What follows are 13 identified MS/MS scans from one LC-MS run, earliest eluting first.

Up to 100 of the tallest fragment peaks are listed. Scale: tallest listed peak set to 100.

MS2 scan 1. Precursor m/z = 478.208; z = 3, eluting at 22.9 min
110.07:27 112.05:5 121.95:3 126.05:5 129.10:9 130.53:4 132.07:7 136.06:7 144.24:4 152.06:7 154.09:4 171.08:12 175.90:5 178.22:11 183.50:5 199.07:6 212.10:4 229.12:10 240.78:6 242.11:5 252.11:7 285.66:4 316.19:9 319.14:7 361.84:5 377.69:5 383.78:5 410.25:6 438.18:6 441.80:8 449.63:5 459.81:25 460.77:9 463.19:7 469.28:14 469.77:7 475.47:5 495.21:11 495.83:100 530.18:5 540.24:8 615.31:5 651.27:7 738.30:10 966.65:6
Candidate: QSDINHSTSGSHY [firm]
Ions assigned: 319.14 (y2); 463.19 (y4); 651.27 (y6); 738.30 (y7); 438.18 (y8^2+); 495.21 (y9^2+); 199.07 (b2-17); 540.24 (b5-18); 110.07 (immonium H)

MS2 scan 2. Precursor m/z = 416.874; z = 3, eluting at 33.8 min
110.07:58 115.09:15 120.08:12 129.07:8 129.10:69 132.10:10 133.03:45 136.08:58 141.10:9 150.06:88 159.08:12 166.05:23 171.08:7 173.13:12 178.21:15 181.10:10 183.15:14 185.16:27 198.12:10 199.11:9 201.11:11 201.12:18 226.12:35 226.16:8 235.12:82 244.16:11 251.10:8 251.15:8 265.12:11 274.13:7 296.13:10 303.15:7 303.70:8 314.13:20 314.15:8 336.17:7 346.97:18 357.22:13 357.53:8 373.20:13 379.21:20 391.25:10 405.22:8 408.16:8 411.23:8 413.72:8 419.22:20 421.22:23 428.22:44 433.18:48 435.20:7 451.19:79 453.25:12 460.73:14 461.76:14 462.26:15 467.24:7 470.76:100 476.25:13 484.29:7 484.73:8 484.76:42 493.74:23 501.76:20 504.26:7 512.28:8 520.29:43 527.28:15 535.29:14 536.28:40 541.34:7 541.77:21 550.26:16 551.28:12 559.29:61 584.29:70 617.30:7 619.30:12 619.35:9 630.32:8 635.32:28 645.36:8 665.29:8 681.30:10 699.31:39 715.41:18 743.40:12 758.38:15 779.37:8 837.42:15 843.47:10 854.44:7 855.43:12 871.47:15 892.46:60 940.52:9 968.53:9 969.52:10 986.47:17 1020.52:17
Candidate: MPQKERESIM [firm]
Ions assigned: 150.06 (y1); 635.32 (y5); 892.46 (y7); 1020.52 (y8); 559.29 (y9^2+); 986.47 (b8); 493.74 (b8^2+); 617.30 (y5-18); 501.76 (y8-18^2+); 467.24 (b4-18); 541.77 (b9-17^2+); 201.11 (a2)

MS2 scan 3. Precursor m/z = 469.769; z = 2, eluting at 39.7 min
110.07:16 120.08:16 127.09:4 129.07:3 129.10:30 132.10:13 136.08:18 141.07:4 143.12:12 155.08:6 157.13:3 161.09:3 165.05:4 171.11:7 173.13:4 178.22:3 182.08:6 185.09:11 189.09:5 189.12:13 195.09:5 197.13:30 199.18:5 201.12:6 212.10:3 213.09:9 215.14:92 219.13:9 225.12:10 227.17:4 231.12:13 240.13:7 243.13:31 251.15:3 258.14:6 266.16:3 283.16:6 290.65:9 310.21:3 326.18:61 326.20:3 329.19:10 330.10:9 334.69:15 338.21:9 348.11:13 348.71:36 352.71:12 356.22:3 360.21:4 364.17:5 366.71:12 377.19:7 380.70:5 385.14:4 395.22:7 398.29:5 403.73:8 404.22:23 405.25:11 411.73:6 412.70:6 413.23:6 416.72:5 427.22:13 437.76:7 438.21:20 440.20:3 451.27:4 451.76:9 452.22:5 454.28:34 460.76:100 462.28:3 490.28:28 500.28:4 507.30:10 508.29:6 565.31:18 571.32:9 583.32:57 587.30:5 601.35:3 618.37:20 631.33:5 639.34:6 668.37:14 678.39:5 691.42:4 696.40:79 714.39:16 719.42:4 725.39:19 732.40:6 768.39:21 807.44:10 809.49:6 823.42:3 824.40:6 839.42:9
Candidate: ELLEKHGL [firm]
Ions assigned: 132.10 (y1); 189.12 (y2); 326.18 (y3); 454.28 (y4); 583.32 (y5); 696.40 (y6); 348.71 (y6^2+); 809.49 (y7); 405.25 (y7^2+); 243.13 (b2); 356.22 (b3); 807.44 (b7); 404.22 (b7^2+); 171.11 (y2-18); 565.31 (y5-18); 283.16 (y5-18^2+); 678.39 (y6-18); 225.12 (b2-18); 338.21 (b3-18); 732.40 (b6-18); 366.71 (b6-18^2+); 395.22 (b7-18^2+); 215.14 (a2); 460.76 (parent-18^2+); 195.09 (int(HG)); 199.18 (int(LL-28)); 227.17 (int(LL)); 240.13 (int(EK-18)); 258.14 (int(EK)); 266.16 (int(KH)); 452.22 (int(EKHG)); 508.29 (int(LEKH)); 110.07 (immonium H)

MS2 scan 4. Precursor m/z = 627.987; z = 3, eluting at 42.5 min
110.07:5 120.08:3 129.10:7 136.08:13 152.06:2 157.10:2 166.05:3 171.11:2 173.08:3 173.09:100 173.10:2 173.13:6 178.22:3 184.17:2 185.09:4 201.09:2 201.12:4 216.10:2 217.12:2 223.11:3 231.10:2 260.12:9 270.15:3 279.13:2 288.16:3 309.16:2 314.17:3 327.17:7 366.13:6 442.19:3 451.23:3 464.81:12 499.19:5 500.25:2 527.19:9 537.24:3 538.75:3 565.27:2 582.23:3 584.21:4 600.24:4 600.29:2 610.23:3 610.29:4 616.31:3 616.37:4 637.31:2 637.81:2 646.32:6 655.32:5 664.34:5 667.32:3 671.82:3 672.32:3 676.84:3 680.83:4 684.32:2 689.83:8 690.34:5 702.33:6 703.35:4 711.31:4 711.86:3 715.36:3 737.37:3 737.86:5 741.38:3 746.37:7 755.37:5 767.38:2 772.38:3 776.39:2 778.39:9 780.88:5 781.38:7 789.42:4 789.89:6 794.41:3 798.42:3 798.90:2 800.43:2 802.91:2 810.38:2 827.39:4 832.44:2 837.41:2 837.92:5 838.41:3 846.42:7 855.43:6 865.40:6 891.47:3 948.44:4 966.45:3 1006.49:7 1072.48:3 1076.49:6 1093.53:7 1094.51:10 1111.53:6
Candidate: EALHNHYTQKSLSLSPG [firm]
Ions assigned: 173.09 (y2); 260.12 (y3); 201.09 (b2); 314.17 (b3); 451.23 (b4); 565.27 (b5); 702.33 (b6); 865.40 (b7); 966.45 (b8); 1094.51 (b9); 655.32 (b11^2+); 711.86 (b12^2+); 755.37 (b13^2+); 855.43 (b15^2+); 776.39 (y14-17^2+); 832.44 (y15-18^2+); 684.32 (b6-18); 948.44 (b8-18); 1076.49 (b9-18); 538.75 (b9-18^2+); 646.32 (b11-18^2+); 703.35 (b12-17^2+); 746.37 (b13-18^2+); 802.91 (b14-18^2+); 846.42 (b15-18^2+); 157.10 (int(SP-28)); 173.13 (int(SL-28)); 185.09 (int(SP)); 201.12 (int(SL)); 270.15 (int(SLS-18)); 288.16 (int(SLS)); 110.07 (immonium H); 136.08 (immonium Y)

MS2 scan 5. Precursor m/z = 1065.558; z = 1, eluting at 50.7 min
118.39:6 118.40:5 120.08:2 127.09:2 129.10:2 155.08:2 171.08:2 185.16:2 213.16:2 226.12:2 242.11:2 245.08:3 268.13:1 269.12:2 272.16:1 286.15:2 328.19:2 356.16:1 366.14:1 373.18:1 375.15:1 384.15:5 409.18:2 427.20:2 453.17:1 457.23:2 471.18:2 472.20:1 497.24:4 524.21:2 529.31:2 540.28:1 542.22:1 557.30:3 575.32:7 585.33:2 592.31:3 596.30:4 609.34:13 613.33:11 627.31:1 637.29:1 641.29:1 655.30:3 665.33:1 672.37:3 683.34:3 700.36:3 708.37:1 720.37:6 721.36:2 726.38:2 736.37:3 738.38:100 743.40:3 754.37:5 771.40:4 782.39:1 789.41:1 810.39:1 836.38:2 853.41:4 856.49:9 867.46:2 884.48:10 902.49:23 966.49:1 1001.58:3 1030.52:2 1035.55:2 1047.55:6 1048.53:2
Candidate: VLDERSALY [firm]
Ions assigned: 609.34 (y5); 738.38 (y6); 853.41 (y7); 966.49 (y8); 213.16 (b2); 328.19 (b3); 457.23 (b4); 613.33 (b5); 700.36 (b6); 771.40 (b7); 884.48 (b8); 592.31 (y5-17); 720.37 (y6-18); 721.36 (y6-17); 836.38 (y7-17); 596.30 (b5-17); 683.34 (b6-17); 754.37 (b7-17); 867.46 (b8-17); 185.16 (a2); 585.33 (a5); 672.37 (a6); 743.40 (a7); 856.49 (a8); 1047.55 (parent-18); 1048.53 (parent-17); 245.08 (int(DE)); 272.16 (int(SAL)); 286.15 (int(ER)); 373.18 (int(ERS))

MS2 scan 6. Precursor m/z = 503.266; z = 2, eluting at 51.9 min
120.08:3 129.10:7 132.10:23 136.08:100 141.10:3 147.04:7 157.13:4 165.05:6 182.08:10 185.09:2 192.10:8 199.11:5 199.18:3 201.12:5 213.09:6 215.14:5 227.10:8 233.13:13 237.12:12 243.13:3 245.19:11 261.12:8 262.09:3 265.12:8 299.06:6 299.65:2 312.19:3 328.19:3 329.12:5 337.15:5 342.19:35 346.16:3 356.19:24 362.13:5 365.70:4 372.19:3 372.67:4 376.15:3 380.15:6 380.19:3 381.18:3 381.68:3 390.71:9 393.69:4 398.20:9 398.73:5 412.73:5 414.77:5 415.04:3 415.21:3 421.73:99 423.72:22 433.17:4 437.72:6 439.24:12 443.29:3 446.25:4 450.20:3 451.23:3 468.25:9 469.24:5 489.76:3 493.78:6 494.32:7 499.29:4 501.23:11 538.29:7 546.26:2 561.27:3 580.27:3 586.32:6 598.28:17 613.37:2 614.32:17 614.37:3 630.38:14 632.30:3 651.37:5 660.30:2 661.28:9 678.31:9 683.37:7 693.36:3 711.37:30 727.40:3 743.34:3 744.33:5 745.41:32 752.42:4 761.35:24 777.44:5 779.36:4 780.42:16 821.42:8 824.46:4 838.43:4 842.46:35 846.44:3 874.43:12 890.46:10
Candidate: YPDGKAEIL [firm]
Ions assigned: 132.10 (y1); 245.19 (y2); 630.38 (y6); 745.41 (y7); 842.46 (y8); 421.73 (y8^2+); 261.12 (b2); 376.15 (b3); 433.17 (b4); 632.30 (b6); 761.35 (b7); 381.18 (b7^2+); 874.43 (b8); 437.72 (b8^2+); 727.40 (y7-18); 824.46 (y8-18); 412.73 (y8-18^2+); 743.34 (b7-18); 744.33 (b7-17); 233.13 (a2); 846.44 (a8); 185.09 (int(PD-28)); 213.09 (int(PD)); 215.14 (int(EI-28)); 243.13 (int(EI)); 372.19 (int(DGKA)); 398.20 (int(PDGK)); 469.24 (int(PDGKA)); 598.28 (int(PDGKAE)); 136.08 (immonium Y)

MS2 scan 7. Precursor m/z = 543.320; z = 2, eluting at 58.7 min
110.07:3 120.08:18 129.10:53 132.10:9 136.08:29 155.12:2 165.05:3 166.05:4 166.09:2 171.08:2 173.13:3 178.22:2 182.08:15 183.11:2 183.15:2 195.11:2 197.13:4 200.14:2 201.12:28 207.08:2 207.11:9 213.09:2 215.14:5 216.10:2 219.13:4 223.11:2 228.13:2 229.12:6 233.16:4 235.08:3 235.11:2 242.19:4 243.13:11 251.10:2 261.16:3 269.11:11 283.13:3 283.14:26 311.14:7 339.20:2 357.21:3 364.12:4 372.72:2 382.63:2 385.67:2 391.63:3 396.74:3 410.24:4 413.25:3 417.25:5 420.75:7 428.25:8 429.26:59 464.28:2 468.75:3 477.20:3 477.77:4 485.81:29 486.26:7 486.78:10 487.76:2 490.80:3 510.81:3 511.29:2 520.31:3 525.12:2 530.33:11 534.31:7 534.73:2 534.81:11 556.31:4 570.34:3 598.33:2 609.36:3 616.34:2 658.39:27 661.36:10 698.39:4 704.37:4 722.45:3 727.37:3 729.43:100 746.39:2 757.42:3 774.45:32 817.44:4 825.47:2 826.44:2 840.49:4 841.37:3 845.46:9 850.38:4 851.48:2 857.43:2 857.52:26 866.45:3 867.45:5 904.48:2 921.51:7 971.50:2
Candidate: DLKAQLREL [firm]
Ions assigned: 132.10 (y1); 417.25 (y3); 530.33 (y4); 658.39 (y5); 729.43 (y6); 857.52 (y7); 429.26 (y7^2+); 485.81 (y8^2+); 229.12 (b2); 357.21 (b3); 428.25 (b4); 556.31 (b5); 413.25 (b7^2+); 477.77 (b8^2+); 243.13 (y2-18); 840.49 (y7-17); 420.75 (y7-17^2+); 339.20 (b3-18); 410.24 (b4-18); 201.12 (a2); 534.31 (parent-18^2+); 534.81 (parent-17^2+); 200.14 (int(KA)); 242.19 (int(LK))
Looks chimeric with: M[Oxidation]SELKVLSY [z=2] - 182.08 (y1); 235.08 (b2); 269.11 (y2); 364.12 (b3); 477.20 (b4); 609.36 (y5); 704.37 (b6); 722.45 (y6); 817.44 (b7); 851.48 (y7); 904.48 (b8)

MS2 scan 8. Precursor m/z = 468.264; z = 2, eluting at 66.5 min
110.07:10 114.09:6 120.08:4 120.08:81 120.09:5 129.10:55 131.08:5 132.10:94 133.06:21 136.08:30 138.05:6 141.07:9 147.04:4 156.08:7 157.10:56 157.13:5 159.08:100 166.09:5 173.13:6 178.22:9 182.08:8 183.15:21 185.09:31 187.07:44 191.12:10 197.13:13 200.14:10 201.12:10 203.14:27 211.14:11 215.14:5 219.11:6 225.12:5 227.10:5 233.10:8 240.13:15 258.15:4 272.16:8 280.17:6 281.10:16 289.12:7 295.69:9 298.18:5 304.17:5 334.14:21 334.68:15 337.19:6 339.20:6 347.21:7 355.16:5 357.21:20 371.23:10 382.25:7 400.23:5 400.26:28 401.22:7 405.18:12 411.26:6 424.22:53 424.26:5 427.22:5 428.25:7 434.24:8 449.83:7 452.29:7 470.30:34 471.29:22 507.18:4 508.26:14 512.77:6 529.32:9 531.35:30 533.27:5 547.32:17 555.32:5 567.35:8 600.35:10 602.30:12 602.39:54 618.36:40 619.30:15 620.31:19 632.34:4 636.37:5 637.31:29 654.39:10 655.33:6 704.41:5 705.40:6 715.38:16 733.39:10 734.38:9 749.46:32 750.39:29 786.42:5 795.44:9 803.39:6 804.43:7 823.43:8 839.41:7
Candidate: DAFAKSLAL [firm]
Ions assigned: 132.10 (y1); 203.14 (y2); 531.35 (y5); 602.39 (y6); 749.46 (y7); 187.07 (b2); 334.14 (b3); 405.18 (b4); 533.27 (b5); 620.31 (b6); 733.39 (b7); 804.43 (b8); 114.09 (y1-18); 602.30 (b6-18); 715.38 (b7-18); 786.42 (b8-18); 159.08 (a2); 705.40 (a7); 272.16 (int(SLA)); 347.21 (int(FAK)); 400.26 (int(AKSL)); 434.24 (int(FAKS)); 120.08 (immonium F)

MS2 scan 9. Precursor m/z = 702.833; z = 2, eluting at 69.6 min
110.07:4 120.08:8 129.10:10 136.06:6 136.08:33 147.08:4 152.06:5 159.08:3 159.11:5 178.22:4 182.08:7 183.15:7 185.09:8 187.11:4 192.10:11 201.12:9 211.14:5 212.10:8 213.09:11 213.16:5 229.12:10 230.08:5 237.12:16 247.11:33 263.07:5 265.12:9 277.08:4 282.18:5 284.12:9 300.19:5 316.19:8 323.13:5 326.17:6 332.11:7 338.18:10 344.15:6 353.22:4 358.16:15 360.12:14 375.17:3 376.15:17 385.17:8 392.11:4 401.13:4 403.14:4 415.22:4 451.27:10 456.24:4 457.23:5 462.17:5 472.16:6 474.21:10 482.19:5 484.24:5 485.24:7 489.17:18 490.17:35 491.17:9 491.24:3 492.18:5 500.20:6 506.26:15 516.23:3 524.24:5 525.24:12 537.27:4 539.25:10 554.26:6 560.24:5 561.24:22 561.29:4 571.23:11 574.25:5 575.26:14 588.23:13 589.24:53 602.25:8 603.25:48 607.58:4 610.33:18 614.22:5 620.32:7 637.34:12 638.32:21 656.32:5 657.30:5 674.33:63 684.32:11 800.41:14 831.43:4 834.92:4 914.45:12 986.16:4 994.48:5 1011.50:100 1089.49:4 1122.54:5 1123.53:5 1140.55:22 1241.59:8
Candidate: YTEPNYWIRY [firm]
Ions assigned: 182.08 (y1); 338.18 (y2); 451.27 (y3); 637.34 (y4); 800.41 (y5); 914.45 (y6); 1011.50 (y7); 506.26 (y7^2+); 1140.55 (y8); 1241.59 (y9); 265.12 (b2); 620.32 (y4-17); 994.48 (y7-17); 1122.54 (y8-18); 1123.53 (y8-17); 247.11 (b2-18); 376.15 (b3-18); 588.23 (b5-17); 237.12 (a2); 375.17 (int(PNY)); 561.24 (int(PNYW)); 674.33 (int(PNYWI)); 136.08 (immonium Y)

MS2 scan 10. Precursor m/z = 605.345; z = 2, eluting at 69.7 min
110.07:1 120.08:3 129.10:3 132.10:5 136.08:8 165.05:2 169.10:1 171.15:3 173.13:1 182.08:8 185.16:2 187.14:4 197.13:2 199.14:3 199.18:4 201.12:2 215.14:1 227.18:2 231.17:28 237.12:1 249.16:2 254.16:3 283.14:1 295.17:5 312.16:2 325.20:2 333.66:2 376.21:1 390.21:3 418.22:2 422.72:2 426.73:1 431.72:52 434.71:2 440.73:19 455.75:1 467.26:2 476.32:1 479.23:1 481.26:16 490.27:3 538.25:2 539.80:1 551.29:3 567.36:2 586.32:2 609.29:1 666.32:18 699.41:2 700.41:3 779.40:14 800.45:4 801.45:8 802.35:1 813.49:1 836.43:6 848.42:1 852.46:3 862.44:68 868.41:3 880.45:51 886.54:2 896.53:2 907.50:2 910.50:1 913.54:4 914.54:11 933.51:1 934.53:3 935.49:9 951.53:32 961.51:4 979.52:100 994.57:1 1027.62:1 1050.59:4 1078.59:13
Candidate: RPAPEDLTVVL [firm]
Ions assigned: 132.10 (y1); 231.17 (y2); 254.16 (b2); 325.20 (b3); 551.29 (b5); 666.32 (b6); 333.66 (b6^2+); 779.40 (b7); 390.21 (b7^2+); 880.45 (b8); 440.73 (b8^2+); 979.52 (b9); 490.27 (b9^2+); 1078.59 (b10); 539.80 (b10^2+); 862.44 (b8-18); 431.72 (b8-18^2+); 961.51 (b9-18); 481.26 (b9-18^2+); 852.46 (a8); 951.53 (a9); 1050.59 (a10); 169.10 (int(PA)); 171.15 (int(VV-28)); 173.13 (int(TV-28)); 187.14 (int(LT-28)); 197.13 (int(LT-18)); 199.14 (int(VV)); 201.12 (int(TV)); 215.14 (int(LT))

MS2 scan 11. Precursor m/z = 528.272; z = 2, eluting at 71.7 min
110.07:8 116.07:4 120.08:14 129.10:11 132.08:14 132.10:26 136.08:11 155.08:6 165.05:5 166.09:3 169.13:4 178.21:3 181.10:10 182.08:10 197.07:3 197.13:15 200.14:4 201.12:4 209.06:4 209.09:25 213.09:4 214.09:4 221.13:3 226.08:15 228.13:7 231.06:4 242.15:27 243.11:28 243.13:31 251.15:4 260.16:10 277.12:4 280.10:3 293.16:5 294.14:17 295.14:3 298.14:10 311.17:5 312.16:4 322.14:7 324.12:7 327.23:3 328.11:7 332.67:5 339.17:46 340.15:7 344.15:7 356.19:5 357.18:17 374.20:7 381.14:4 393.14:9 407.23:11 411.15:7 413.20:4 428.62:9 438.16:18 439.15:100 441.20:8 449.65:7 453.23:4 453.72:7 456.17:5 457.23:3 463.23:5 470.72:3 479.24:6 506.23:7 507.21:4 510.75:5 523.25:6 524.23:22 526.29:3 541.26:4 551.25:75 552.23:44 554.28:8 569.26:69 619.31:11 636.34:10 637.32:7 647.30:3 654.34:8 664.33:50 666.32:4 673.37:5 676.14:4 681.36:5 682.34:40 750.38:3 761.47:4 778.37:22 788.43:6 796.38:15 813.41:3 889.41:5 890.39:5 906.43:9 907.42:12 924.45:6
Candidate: QPDDLINQL [firm]
Ions assigned: 132.10 (y1); 260.16 (y2); 374.20 (y3); 456.17 (b4); 569.26 (b5); 682.34 (b6); 796.38 (b7); 924.45 (b8); 242.15 (y2-18); 243.13 (y2-17); 356.19 (y3-18); 357.18 (y3-17); 209.09 (b2-17); 324.12 (b3-17); 438.16 (b4-18); 439.15 (b4-17); 551.25 (b5-18); 552.23 (b5-17); 664.33 (b6-18); 778.37 (b7-18); 906.43 (b8-18); 907.42 (b8-17); 541.26 (a5); 654.34 (a6); 200.14 (int(IN-28)); 213.09 (int(PD)); 228.13 (int(IN)); 231.06 (int(DD)); 243.11 (int(NQ)); 328.11 (int(PDD)); 344.15 (int(DDL)); 441.20 (int(PDDL)); 457.23 (int(DDLI)); 554.28 (int(PDDLI))

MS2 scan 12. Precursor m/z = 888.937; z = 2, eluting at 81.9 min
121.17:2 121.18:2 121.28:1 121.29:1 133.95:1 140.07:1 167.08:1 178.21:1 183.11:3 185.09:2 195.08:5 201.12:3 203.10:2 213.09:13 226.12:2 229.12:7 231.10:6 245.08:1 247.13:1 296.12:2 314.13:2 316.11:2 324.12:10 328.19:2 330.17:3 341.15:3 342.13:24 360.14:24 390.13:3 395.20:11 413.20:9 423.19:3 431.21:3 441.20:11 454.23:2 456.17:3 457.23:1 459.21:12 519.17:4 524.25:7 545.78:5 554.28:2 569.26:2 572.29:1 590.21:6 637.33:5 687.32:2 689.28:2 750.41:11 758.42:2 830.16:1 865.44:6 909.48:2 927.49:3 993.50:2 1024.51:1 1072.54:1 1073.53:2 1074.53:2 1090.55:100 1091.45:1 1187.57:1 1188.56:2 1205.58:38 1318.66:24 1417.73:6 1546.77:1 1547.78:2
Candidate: ETEVIDPQDLLEGRY [firm]
Ions assigned: 395.20 (y3); 524.25 (y4); 637.33 (y5); 750.41 (y6); 865.44 (y7); 993.50 (y8); 1090.55 (y9); 545.78 (y9^2+); 1205.58 (y10); 1318.66 (y11); 1417.73 (y12); 1546.77 (y13); 231.10 (b2); 360.14 (b3); 459.21 (b4); 572.29 (b5); 687.32 (b6); 1072.54 (y9-18); 1073.53 (y9-17); 1187.57 (y10-18); 1188.56 (y10-17); 213.09 (b2-18); 342.13 (b3-18); 441.20 (b4-18); 554.28 (b5-18); 203.10 (a2); 431.21 (a4); 201.12 (int(EV-28)); 226.12 (int(PQ)); 229.12 (int(EV)); 328.19 (int(VID)); 330.17 (int(TEV)); 341.15 (int(DPQ)); 454.23 (int(IDPQ)); 456.17 (int(DPQD)); 457.23 (int(EVID)); 1074.53 (y9-17 iso1); 1547.78 (y13 iso1)

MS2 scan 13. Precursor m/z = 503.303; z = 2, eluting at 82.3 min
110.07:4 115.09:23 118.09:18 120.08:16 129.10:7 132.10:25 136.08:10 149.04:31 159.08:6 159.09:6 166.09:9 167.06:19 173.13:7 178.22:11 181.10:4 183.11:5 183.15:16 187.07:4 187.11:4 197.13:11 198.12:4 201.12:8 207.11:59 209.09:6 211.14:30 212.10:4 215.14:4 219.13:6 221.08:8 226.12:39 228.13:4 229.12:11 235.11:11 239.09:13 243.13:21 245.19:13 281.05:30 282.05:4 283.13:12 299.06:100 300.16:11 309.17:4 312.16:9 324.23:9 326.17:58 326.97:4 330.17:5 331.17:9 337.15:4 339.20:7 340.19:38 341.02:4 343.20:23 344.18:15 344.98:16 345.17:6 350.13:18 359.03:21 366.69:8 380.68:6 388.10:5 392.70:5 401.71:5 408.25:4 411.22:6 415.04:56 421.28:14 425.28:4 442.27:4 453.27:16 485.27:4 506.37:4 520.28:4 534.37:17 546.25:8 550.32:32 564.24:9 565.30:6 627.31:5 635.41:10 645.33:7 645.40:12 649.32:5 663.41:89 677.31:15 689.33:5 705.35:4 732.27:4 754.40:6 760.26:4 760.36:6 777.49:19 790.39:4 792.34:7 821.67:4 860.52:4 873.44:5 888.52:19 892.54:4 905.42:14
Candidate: IPLPLEPQV [firm]
Ions assigned: 118.09 (y1); 343.20 (y3); 211.14 (b2); 324.23 (b3); 421.28 (b4); 534.37 (b5); 663.41 (b6); 888.52 (b8); 228.13 (y2-18); 229.12 (y2-17); 326.17 (y3-17); 645.40 (b6-18); 183.15 (a2); 506.37 (a5); 635.41 (a6); 860.52 (a8); 340.19 (int(PLE)); 453.27 (int(LPLE)); 550.32 (int(PLPLE)); 565.30 (int(PLEPQ))

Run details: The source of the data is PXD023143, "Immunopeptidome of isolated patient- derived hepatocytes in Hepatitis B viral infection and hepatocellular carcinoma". Sampled organism(s): Homo sapiens. Experimental condition: extract: HLA-I bound peptides (immunoprecipitation). The peptides under study were measured in the absence of a protease digestion step. Fragmentation by HCD; spectra measured on Orbitrap Fusion Lumos.